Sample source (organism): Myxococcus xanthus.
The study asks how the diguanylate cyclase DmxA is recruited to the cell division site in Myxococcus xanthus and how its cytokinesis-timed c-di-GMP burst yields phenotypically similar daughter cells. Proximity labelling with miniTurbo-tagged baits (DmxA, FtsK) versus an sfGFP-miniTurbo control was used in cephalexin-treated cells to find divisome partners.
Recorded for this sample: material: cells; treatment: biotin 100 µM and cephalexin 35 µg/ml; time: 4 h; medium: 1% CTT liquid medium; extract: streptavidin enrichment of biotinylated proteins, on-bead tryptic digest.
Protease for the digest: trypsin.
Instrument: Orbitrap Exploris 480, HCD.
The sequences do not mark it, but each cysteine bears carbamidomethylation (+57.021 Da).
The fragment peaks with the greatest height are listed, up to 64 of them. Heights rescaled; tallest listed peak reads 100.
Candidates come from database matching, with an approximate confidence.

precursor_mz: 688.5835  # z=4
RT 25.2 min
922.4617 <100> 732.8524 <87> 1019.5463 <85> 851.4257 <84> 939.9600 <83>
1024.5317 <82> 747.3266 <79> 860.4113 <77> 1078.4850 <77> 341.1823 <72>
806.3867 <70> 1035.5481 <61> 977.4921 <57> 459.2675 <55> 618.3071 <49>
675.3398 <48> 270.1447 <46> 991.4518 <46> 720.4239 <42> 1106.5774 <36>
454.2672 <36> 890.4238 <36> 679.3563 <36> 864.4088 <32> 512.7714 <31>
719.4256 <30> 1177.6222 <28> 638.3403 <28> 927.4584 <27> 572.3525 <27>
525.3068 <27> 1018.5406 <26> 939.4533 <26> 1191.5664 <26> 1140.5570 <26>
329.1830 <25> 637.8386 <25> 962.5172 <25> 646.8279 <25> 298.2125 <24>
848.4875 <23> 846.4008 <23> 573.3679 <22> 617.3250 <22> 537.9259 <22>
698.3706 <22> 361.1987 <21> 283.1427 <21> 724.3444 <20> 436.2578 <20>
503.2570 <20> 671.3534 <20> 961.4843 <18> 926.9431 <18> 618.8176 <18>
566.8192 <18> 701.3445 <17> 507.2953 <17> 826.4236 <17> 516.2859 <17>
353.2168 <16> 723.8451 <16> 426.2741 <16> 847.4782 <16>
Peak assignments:
| m/z | ion |
|---|---|
| 732.8524 | y13^2 |
| 1024.5317 | y8 |
| 806.3867 | y14^2 |
| 977.4921 | b8 |
| 675.3398 | y12^2 |
| 864.4088 | b7 |
| 512.7714 | y8^2 |
| 1140.5570 | b9 |
| 646.8279 | y11^2 |
| 846.4008 | b7-H2O |
| 537.9259 | y14^3 |
| 698.3706 | y5 |
| 361.1987 | y2 |
| 724.3444 | y13-NH3^2 |
| 826.4236 | y6 |
| 516.2859 | b4-NH3 |
| 723.8451 | y13-H2O^2 |
Sequences that fit:
1. YIQKDDTLYFN(deam)GGPNPTQSHLWR (confidence 0.99)
PTMs: deamidation on N11; Molecular formula: C125H179N33O38; Theoretical neutral mass: 2750.3089 Da; Precursor error: -1.4 ppm; Explained intensity: 26%; Cleavages seen: 10 of 22; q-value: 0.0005; Stretches of unproven order: Y1-T7, G13-N15, P16-T17, S19-L21, W22-R23